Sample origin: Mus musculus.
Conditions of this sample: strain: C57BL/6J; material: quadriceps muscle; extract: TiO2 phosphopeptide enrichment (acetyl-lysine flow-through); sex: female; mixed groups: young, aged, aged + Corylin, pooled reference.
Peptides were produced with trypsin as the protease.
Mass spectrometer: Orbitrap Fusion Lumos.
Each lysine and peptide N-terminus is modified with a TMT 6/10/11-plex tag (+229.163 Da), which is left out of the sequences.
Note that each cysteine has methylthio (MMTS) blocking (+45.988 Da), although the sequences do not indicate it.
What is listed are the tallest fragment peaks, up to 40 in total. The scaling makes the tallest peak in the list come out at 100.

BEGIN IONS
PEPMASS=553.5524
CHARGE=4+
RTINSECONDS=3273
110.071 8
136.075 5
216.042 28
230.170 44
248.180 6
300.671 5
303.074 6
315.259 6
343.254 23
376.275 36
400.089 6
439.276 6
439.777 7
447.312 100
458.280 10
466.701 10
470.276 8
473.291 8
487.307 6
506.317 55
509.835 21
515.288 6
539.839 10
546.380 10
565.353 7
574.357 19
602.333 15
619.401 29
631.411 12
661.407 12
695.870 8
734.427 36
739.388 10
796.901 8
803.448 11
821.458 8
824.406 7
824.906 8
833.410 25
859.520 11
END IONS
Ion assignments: imm. Y at 136.075, imm. Y(ph) at 216.042, intact tag at 230.170, a1 at 315.259, b1 at 343.254, y1 at 376.275, y2 at 447.312, internal-KD at 473.291, internal-EK at 487.307, b2 at 506.317, y5++ at 509.835, y3 at 546.380, y6-H2O++ at 565.353, y6++ at 574.357, internal-EKD at 602.333, b3 at 619.401, y4 at 661.407, y7++ at 695.870, b4 at 734.427, y8++ at 739.388, y9++ at 796.901, b5-H2O at 803.448, b5 at 821.458, b9-H2O++ at 824.406, b9-H2O++ iso1 at 824.906, b9++ at 833.410
First choice: LYIDSY(+79.97)EKDVAK
Match probability: 99%
Mods: phosphorylation on Y6; Chemical formula: C90[13C]12H163N17[15N]3O31P; Theoretical neutral mass: 2210.1844 Da; Matched intensity: 83%; Cleavages seen: 11 of 11; Source protein: Phosphoglucomutase-1 (Pgm1, Q9D0F9); Measured neutral mass: 2210.180 Da; Stretches of unproven order: none